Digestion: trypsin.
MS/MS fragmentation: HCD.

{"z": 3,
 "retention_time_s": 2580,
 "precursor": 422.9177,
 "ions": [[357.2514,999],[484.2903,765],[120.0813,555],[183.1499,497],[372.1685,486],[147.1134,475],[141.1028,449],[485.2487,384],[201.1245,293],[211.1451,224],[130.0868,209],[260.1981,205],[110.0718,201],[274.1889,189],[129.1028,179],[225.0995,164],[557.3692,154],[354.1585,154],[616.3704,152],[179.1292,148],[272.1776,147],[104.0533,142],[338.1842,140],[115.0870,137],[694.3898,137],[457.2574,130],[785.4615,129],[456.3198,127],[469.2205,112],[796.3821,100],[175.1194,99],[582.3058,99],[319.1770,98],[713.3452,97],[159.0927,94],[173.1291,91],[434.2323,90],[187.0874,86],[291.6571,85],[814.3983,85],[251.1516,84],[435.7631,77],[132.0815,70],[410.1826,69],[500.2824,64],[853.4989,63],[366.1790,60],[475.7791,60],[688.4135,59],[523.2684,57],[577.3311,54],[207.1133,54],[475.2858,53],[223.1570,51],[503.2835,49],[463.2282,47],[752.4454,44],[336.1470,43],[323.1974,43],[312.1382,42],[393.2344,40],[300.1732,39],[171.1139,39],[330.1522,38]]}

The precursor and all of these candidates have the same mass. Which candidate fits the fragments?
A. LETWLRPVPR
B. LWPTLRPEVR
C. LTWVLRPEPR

B (LWPTLRPEVR).

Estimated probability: 99%
Assignments:
immonium W: 159.0927
y(1): 175.1194
a(2): 272.1776
y(2): 274.1889
b(2): 300.1732
y(8)^3: 323.1974
y(7)^2: 435.7631
y(8)-H2O^2: 475.2858
y(8)-NH3^2: 475.7791
y(8)^2: 484.2903
y(4): 500.2824
y(9)^2: 577.3311
y(6)-NH3: 752.4454
y(7)-NH3: 853.4989